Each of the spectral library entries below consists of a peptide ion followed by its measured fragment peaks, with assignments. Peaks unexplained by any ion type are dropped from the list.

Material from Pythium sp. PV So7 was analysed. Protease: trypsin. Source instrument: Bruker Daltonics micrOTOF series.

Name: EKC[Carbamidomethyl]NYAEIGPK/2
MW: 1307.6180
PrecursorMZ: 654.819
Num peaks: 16
301.187 1 y3
400.163 2 b3-H2O
414.270 7 y4
418.179 3 b3
438.143 1 internal-C[Carbamidomethyl]NY
514.206 2 b4-H2O
526.251 1 y9^2+
543.314 5 y5
614.349 14 y6
677.268 1 b5-H2O
759.411 1 y7-H2O
777.411 12 y7
891.455 16 y8
1051.485 38 y9
1179.585 11 y10
1308.627 100 parent
Chance of being right: 99%